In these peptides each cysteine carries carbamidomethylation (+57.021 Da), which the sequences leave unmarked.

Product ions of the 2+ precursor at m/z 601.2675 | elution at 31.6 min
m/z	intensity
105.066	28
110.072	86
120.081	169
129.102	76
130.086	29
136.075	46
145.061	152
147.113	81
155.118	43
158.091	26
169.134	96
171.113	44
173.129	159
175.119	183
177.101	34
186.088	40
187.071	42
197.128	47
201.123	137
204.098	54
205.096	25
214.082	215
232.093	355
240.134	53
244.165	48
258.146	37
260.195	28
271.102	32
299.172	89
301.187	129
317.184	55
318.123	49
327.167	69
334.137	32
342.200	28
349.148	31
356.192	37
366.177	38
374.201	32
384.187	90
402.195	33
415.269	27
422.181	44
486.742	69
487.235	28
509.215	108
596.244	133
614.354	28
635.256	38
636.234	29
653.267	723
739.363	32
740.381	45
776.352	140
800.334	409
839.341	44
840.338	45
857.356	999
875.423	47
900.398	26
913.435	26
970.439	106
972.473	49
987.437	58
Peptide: NAIGSSYSSCR
How sure: 0.85
Modifications: only the fixed ones | Chemical formula: C47H76N16O19S | Precursor error: +0.9 ppm | Explained intensity: 10% | Cleavages seen: 6 of 10 | Protein: POM121-like protein 2 (POM121L2, Q96KW2) | Residues: 254-264 | Taxon: Homo sapiens | Observed mass: 1200.520 Da | Order not fixed by the main ion series: N1-A2, S5-Y7, S9-C10
Assignments: 136.075: immonium Y | 158.091: a2 | 175.119: y1 | 186.088: b2 | 299.172: b3 | 318.123: y2-NH3 | 356.192: b4 | 422.181: y3 | 509.215: y4

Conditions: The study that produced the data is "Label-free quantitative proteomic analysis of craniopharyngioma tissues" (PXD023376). The sample analysed here came from Homo sapiens. Label-free proteomic comparison of the two craniopharyngioma subtypes, adamantinomatous (ACP) and papillary (PCP), using frozen tumor tissue. Six ACP and six PCP tumors were each analysed by single-run LC-MS/MS to find subtype-associated protein changes. The sample: material: tumor tissue; clinical group: adamantinomatous craniopharyngioma. The proteins were cleaved with trypsin. Which instrument and fragmentation? Q Exactive Plus and HCD.